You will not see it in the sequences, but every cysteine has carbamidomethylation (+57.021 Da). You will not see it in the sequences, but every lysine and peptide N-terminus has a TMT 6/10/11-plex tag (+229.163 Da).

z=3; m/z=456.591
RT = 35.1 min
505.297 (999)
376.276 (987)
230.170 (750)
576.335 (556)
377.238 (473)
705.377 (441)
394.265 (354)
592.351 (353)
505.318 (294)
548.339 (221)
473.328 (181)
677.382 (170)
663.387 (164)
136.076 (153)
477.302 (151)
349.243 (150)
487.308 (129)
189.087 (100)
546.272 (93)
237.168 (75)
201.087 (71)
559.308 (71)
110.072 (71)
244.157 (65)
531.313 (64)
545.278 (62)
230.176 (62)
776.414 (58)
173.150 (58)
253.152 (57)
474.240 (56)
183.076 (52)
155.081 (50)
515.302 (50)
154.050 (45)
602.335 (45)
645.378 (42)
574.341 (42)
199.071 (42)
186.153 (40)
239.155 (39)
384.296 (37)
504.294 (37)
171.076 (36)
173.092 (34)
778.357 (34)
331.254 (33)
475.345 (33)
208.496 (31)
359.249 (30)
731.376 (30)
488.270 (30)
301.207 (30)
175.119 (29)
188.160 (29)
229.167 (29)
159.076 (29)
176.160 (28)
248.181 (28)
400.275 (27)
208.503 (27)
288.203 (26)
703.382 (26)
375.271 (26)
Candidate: FQAEASEK
Estimated confidence: 99%
Also possible: none
Chemical formula: C55[13C]8H100N12[15N]2O19; Intensity explained: 74%; Bonds covered: 7 of 7; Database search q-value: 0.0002; Source protein: Melanoma-associated antigen D2 (MAGED2, Q9UNF1); Position in protein: 14-21
Fragment assignments: 159.076 is internal AS, 173.092 is internal AE-CO, 183.076 is internal AE-H2O, 201.087 is internal AE, 230.170 is intact tag, 244.157 is y(2)-H2O++, 349.243 is a(1), 359.249 is y(1)-NH3, 376.276 is y(1), 377.238 is b(1), 477.302 is a(2), 487.308 is y(2)-H2O, 488.270 is b(2)-NH3, 505.297 is b(2), 505.318 is y(2), 548.339 is a(3), 559.308 is b(3)-NH3, 574.341 is y(3)-H2O, 576.335 is b(3), 592.351 is y(3), 645.378 is y(4)-H2O, 663.387 is y(4), 677.382 is a(4), 705.377 is b(4), 776.414 is b(5)

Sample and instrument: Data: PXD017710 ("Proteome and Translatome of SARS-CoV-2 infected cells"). The origin of the sample is Homo sapiens. Methanol/chloroform precipitation, urea lysis, LysC/trypsin digestion, C18 SepPak desalting, TMT labelling, pooling, high-pH reversed-phase fractionation (8 fractions); Q Exactive HF. Conditions of this sample: run type: fraction series; material: cells; fraction: 3. Protease: trypsin. The peptide ions were fragmented by HCD; the mass spectrometer was Q Exactive HF.